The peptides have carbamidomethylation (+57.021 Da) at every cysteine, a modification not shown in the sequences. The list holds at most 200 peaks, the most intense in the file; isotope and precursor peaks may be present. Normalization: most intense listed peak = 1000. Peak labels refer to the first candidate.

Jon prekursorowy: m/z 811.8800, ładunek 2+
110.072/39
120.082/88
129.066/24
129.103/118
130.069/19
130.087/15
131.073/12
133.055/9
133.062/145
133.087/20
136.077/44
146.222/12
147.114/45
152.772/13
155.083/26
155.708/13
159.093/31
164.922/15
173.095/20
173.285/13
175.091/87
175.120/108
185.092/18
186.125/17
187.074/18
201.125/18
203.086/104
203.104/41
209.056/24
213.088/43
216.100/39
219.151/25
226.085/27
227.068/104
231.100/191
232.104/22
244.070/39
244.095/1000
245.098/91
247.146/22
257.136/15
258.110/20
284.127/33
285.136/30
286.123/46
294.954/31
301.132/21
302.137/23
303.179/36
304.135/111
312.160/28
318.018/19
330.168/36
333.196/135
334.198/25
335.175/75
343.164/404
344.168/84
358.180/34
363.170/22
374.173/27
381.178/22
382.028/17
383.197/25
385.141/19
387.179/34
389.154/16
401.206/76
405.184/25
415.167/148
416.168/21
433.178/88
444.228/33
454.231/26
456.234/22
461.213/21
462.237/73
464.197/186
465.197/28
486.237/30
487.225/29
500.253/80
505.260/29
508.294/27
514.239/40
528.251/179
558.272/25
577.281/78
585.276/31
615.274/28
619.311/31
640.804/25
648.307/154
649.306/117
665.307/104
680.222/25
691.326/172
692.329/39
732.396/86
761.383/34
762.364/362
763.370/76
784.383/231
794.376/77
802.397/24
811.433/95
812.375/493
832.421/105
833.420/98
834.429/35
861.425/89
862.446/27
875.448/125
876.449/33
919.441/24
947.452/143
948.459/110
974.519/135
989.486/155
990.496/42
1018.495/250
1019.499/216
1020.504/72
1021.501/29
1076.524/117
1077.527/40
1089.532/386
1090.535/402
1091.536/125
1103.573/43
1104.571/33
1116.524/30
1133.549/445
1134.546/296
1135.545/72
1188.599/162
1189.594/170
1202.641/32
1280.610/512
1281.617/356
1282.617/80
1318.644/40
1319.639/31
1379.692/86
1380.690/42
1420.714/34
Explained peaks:
  120.082 F immonium
  175.120 y1
  216.100 a2
  219.151 int VF-CO
  226.085 b2-H2O
  227.068 b2-NH3
  244.095 b2
  245.098 b2 13C
  247.146 int VF
  343.164 b3
  344.168 b3 13C
  464.197 y3
  465.197 y3 13C
  558.272 y10-H2O^2
  577.281 y4
  640.804 y11^2
  691.326 y5
  692.329 y5 13C
  762.364 y6
  763.370 y6 13C
  833.420 a8
  834.429 a8 13C
  861.425 b8
  875.448 y7
  876.449 y7 13C
  989.486 y8
  990.496 y8 13C
  1076.524 y9
  1077.527 y9 13C
  1116.524 y10-NH3
  1133.549 y10
  1134.546 y10 13C
  1135.545 y10 13C2
  1280.610 y11
  1281.617 y11 13C
  1282.617 y11 13C2
  1379.692 y12
  1380.690 y12 13C
Peptide matches: {"DQVFGSNLANLCQ[Deamidated]R": "fairly confident, 90%"}
Modified residues: deamidation on Q13 | Molecular formula: C67H107N21O24S | Monoisotopic mass: 1621.7519 Da | Precursor error: -3.9 ppm | Explained intensity: 44% | Protein: Rho GTPase-activating protein 12 (ARHGAP12, Q8IWW6) | Location: 651-664 | Organism: Homo sapiens

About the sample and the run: The sample material stems from Homo sapiens. The enzyme used for digestion was trypsin. These are HCD spectra.